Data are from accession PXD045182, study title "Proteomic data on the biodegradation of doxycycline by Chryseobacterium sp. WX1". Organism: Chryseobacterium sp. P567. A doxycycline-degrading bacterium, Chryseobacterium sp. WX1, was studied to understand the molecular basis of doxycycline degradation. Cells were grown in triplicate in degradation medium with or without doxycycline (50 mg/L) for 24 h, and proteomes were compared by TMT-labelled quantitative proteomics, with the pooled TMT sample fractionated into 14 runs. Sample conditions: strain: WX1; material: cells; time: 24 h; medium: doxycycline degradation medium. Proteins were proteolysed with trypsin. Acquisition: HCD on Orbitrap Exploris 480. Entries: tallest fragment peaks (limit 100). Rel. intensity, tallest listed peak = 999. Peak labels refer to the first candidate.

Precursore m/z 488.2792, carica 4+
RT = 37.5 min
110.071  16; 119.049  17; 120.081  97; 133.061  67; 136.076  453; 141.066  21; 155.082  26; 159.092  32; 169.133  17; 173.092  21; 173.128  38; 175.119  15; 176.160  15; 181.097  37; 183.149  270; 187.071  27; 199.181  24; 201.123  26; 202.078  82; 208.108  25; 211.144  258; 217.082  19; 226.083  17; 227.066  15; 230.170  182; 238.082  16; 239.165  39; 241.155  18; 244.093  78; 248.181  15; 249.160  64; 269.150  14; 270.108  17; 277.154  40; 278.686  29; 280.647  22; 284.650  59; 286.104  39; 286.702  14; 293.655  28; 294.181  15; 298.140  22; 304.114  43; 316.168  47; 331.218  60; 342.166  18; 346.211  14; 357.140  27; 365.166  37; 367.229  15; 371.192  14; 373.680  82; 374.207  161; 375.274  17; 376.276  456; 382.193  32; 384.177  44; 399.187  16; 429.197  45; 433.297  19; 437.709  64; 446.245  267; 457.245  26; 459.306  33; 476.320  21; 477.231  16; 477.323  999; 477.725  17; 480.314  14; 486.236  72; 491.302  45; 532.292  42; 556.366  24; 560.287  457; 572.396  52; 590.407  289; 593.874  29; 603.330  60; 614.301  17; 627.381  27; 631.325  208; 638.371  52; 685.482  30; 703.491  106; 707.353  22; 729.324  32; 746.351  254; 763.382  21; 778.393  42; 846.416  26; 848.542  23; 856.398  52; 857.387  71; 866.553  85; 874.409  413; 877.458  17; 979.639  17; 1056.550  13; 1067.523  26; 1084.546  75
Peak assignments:
376.276	y1
477.323	y2
239.165	y2^2
590.407	y3
703.491	y4
866.553	y5
979.639	y6
331.218	b1
446.245	b2
560.287	b3
631.325	b4
746.351	b5
874.409	b6
1084.546	b8
572.396	y3-18
286.702	y3-18^2
685.482	y4-18
848.542	y5-18
593.874	y8-18^2
614.301	b4-17
729.324	b5-17
856.398	b6-18
857.387	b6-17
1067.523	b8-17
532.292	a3
603.330	a4
846.416	a6
1056.550	a8
183.149	internal-PL-28
187.071	internal-AD
211.144	internal-PL
244.093	internal-DQ
249.160	internal-LY-28
277.154	internal-LY
374.207	internal-PLY
136.076	immonium Y
230.170	cleaved tag
ID: [TMT6plex]-TDNADQPLYLITK[TMT6plex] - near certain
PTMs: a TMT 6/10/11-plex tag on the N-terminus and a TMT 6/10/11-plex tag on K13
Precursor mass error: +0.1 ppm
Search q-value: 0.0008
Protein match: Membrane protein insertase YidC (yidC, A0A411DKB3)
Residues: 106-118
Stretches of unproven order: none